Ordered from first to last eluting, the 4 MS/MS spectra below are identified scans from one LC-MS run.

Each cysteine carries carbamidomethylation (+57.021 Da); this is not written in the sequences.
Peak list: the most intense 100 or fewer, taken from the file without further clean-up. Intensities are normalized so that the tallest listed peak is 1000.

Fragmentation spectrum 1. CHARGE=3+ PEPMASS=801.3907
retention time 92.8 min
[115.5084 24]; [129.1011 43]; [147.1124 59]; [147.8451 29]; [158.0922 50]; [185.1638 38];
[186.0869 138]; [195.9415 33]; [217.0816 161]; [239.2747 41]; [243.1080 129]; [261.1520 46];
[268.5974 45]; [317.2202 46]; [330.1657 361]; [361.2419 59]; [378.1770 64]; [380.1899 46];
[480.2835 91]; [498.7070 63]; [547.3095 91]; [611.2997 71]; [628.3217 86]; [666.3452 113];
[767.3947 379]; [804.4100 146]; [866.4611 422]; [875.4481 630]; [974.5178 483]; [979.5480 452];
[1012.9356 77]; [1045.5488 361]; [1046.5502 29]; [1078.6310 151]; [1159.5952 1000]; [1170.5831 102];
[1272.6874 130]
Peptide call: NAGYTVDGAM[Oxidation]AEQVIVTADYAVK [0.90]
Matched intensity: 35%
Bond coverage: 10 of 22
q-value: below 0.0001
Taxon: Staphylococcus aureus
What each peak is:
| m/z | ion |
|---|---|
| 147.1124 | y1 |
| 317.2202 | y3 |
| 480.2835 | y4 |
| 666.3452 | y6 |
| 767.3947 | y7 |
| 866.4611 | y8 |
| 979.5480 | y9 |
| 1078.6310 | y10 |
| 186.0869 | b2 |
| 243.1080 | b3 |
| 129.1011 | y1-H2O |
| 804.4100 | y15-NH3^2+ |
| 158.0922 | a2 |

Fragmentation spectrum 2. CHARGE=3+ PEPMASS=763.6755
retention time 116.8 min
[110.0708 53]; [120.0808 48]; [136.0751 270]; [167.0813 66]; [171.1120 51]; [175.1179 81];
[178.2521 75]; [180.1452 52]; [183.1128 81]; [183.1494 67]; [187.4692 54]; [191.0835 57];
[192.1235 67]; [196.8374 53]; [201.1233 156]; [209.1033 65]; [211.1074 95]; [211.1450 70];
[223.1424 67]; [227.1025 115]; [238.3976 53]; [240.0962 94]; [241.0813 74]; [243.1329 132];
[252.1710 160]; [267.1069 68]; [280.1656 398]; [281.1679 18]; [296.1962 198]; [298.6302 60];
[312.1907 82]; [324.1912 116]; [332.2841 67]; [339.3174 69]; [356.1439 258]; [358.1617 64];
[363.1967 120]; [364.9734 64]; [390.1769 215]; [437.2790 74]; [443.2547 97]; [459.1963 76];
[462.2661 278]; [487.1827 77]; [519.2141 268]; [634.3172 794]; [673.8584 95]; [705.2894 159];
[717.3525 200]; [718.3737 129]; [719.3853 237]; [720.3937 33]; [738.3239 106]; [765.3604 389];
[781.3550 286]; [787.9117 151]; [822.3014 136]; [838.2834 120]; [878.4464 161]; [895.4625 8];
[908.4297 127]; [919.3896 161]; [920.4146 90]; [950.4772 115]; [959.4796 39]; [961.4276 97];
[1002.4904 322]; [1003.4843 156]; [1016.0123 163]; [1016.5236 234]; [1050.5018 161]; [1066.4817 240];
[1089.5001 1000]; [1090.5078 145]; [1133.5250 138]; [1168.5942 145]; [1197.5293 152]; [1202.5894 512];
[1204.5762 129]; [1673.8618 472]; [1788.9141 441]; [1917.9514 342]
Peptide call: VTIEMPEEYM[Oxidation]GDIMGDVTSR [0.95]
Matched intensity: 27%
Bond coverage: 10 of 19
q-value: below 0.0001
What each peak is:
| m/z | ion |
|---|---|
| 175.1179 | y1 |
| 363.1967 | y3 |
| 462.2661 | y4 |
| 634.3172 | y6 |
| 765.3604 | y7 |
| 878.4464 | y8 |
| 1050.5018 | y10 |
| 1197.5293 | y11 |
| 201.1233 | b2 |
| 443.2547 | b4 |
| 1133.5250 | y11-CH4SO |
| 183.1128 | b2-H2O |
| 296.1962 | b3-H2O |
| 356.1439 | int(PEE) |
| 519.2141 | int(PEEY) |
| 136.0751 | Imm-Y |

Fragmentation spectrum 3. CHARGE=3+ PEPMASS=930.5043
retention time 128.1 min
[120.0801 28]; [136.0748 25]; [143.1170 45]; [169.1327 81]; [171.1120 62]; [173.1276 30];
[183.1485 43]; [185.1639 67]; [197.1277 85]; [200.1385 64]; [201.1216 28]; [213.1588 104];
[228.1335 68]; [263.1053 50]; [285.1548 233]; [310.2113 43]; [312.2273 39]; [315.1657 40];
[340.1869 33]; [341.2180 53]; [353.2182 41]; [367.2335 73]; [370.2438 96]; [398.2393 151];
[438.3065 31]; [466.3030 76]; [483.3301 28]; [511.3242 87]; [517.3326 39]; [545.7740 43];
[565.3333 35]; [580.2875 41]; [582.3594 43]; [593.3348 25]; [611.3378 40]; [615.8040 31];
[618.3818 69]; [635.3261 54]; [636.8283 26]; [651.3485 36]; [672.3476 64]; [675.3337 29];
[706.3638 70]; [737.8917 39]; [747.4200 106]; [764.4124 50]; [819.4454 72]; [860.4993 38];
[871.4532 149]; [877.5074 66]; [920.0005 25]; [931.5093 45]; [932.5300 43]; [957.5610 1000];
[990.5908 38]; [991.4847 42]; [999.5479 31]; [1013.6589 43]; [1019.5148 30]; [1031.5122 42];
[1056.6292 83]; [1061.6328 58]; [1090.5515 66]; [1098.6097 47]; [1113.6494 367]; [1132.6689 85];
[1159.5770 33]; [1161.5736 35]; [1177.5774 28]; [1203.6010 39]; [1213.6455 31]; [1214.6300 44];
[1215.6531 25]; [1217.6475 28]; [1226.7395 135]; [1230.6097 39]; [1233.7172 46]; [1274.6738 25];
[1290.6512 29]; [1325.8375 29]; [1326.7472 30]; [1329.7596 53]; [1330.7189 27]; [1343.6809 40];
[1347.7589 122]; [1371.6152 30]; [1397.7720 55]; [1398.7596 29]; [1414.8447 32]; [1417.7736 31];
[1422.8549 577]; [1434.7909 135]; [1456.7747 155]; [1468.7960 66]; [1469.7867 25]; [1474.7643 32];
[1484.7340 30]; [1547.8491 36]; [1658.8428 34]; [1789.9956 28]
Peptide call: IVVLEYSFADALAALDVKPVGIADDGK [0.90]
Matched intensity: 10%
Bond coverage: 11 of 26
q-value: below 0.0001
What each peak is:
| m/z | ion |
|---|---|
| 675.3337 | y7 |
| 871.4532 | y9 |
| 999.5479 | y10 |
| 1098.6097 | y11 |
| 1213.6455 | y12 |
| 1326.7472 | y13 |
| 1397.7720 | y14 |
| 1468.7960 | y15 |
| 920.0005 | y19^2+ |
| 213.1588 | b2 |
| 312.2273 | b3 |
| 185.1639 | a2 |
| 120.0801 | Imm-F |
| 136.0748 | Imm-Y |
| 1469.7867 | y15 iso1 |

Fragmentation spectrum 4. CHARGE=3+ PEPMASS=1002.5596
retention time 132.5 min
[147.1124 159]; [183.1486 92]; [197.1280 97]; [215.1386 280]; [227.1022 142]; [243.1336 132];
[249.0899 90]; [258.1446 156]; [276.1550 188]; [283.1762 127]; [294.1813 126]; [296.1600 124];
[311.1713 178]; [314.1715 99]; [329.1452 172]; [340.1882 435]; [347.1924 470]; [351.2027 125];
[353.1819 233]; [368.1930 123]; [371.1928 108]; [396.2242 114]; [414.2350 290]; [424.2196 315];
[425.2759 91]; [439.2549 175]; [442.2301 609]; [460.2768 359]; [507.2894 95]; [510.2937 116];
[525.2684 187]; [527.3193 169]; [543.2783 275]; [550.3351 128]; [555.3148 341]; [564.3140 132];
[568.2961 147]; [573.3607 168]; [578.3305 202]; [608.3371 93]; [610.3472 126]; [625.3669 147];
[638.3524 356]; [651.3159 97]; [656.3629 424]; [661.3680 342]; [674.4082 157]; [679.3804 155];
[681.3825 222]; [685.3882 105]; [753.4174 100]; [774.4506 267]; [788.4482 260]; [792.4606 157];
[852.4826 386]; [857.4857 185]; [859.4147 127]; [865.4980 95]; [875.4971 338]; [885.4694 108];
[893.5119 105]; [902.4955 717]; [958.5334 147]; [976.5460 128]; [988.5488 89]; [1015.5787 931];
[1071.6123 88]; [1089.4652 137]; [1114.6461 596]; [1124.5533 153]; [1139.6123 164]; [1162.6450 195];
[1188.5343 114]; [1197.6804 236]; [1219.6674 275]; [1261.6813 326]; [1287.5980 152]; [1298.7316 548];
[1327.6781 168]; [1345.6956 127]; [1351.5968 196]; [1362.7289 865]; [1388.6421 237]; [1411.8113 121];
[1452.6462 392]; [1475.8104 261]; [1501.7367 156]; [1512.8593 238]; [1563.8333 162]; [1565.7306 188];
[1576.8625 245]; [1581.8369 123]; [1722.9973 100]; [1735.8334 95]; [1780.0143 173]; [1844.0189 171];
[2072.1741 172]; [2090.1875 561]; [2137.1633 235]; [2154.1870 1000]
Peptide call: EIAGAITPVPGGVGPLTITM[Oxidation]VLNNTLLAEK [0.99]
Matched intensity: 65%
Bond coverage: 24 of 29
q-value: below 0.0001
Taxon: Staphylococcus aureus
What each peak is:
| m/z | ion |
|---|---|
| 147.1124 | y1 |
| 276.1550 | y2 |
| 347.1924 | y3 |
| 460.2768 | y4 |
| 573.3607 | y5 |
| 674.4082 | y6 |
| 788.4482 | y7 |
| 902.4955 | y8 |
| 1015.5787 | y9 |
| 1114.6461 | y10 |
| 1261.6813 | y11 |
| 1362.7289 | y12 |
| 1475.8104 | y13 |
| 1576.8625 | y14 |
| 1844.0189 | y17 |
| 2154.1870 | y21 |
| 243.1336 | b2 |
| 314.1715 | b3 |
| 371.1928 | b4 |
| 442.2301 | b5 |
| 555.3148 | b6 |
| 656.3629 | b7 |
| 753.4174 | b8 |
| 852.4826 | b9 |
| 1162.6450 | b13 |
| 1219.6674 | b14 |
| 258.1446 | y2-H2O |
| 885.4694 | y8-NH3 |
| 1197.6804 | y11-CH4SO |
| 1298.7316 | y12-CH4SO |
| 1345.6956 | y12-NH3 |
| 1411.8113 | y13-CH4SO |
| 1512.8593 | y14-CH4SO |
| 1722.9973 | y16-CH4SO |
| 1780.0143 | y17-CH4SO |
| 2090.1875 | y21-CH4SO |
| 2137.1633 | y21-NH3 |
| 296.1600 | b3-H2O |
| 353.1819 | b4-H2O |
| 424.2196 | b5-H2O |
| 638.3524 | b7-H2O |
| 988.5488 | b11-H2O |
| 215.1386 | a2 |
| 414.2350 | a5 |
| 527.3193 | a6 |
| 197.1280 | int(PV) |
| 249.0899 | int(TM[Oxidation]) |
| 294.1813 | int(PVP) |
| 311.1713 | int(VPGG) |
| 351.2027 | int(PVPG) |
| 368.1930 | int(PGGVG) |
| 425.2759 | int(PLTI) |
| 507.2894 | int(PVPGGV) |
Apparently also in the isolation window: LPEIVEIAEEFGLLTYVDDAHGSGVM[Oxidation]GK (3+, m/z 1002.50): b3 340.1882, y7 651.3159, b6 681.3825, y9 859.4147, b8 865.4980, y11 1089.4652, y12 1188.5343, b12 1327.6781, y13 1351.5968, y14 1452.6462, y15 1565.7306, y17 1735.8334

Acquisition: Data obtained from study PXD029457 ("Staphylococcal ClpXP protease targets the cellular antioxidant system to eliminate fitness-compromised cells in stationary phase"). Derived from Staphylococcus aureus. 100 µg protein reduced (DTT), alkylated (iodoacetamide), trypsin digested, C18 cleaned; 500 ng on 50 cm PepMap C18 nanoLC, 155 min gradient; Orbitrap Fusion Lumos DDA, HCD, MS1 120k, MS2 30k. Peptides were generated by digestion with trypsin. The spectra were recorded on Orbitrap Fusion Lumos.